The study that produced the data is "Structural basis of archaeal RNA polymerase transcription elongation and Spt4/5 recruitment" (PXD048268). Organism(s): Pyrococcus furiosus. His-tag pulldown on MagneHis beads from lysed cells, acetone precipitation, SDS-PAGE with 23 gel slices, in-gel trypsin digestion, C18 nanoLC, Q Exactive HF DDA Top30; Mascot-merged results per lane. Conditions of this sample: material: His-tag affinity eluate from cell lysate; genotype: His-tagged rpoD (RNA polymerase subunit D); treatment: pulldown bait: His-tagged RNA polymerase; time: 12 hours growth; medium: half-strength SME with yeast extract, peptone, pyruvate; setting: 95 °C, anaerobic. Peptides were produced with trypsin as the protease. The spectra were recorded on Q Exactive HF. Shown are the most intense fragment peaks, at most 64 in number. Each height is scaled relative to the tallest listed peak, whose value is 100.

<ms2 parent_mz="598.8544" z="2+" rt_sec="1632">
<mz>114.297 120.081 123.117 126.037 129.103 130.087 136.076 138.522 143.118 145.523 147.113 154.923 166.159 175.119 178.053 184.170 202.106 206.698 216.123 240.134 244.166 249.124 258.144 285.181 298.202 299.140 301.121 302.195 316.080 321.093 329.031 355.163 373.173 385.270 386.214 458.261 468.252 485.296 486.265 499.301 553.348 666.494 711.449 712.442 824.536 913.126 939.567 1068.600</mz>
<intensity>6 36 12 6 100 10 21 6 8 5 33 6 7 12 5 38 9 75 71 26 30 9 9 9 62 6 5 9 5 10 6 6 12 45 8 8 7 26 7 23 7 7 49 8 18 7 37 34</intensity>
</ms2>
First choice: KEDIIIVGGPR (98%)
Mods: none | Chemical formula: C53H93N15O16 | Precursor mass error: +1.5 ppm | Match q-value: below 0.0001 | Protein match: ATPase (PFDSM3638_07375, A0A5C0XWD0) | Location: 32-42 | Taxon: Pyrococcus furiosus | Stretches of unproven order: I5-V7, G8-P10
Fragment assignments:
y1 +R: 175.119
y4 +GGP: 386.214
y7 +IIV: 711.449
y8 +I: 824.536
y9 +D: 939.567
y10 +E: 1068.600
b2 +KE: 258.144
b3 +D: 373.173
b4 +I: 486.265
b2-H2O: 240.134
b3-H2O: 355.163
b4-H2O: 468.252
a4: 458.261